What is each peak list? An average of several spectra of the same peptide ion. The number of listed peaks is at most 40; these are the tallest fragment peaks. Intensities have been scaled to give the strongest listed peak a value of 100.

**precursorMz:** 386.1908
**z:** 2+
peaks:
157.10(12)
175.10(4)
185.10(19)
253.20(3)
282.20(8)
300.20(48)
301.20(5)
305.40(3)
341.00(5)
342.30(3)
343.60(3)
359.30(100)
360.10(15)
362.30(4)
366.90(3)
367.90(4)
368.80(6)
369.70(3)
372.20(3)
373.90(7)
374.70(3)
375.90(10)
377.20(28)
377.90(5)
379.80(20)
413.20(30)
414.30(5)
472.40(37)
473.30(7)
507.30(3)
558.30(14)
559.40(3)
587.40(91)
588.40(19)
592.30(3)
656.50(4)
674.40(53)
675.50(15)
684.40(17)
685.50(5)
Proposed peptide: SPGGNPSR, near certain, 98%
Modified residues: none; Chemical formula: C30H50N12O12; Calculated monoisotopic mass: 770.3671 Da; Explained intensity: 55%; Backbone bonds with an ion: 4 of 7; Protein: Retinal homeobox protein Rx2 (RX2, Q9PVX0); Residues: 24-31; Protein's organism: Gallus gallus; Stretches of unproven order: G3-N5, P6-S7
Assignments:
157.10 → a2
175.10 → y1
185.10 → b2
342.30 → y3-NH3
359.30 → y3
360.10 → y3 13C
377.20 → p-H2O^2+
413.20 → b5
414.30 → b5 13C
587.40 → y6
588.40 → y6 13C
684.40 → y7
685.50 → y7 13C

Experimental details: In terms of species, the sample is from Gallus gallus. How were the ions fragmented? By CID. MS2 resolution: low (0.5 m/z tolerance).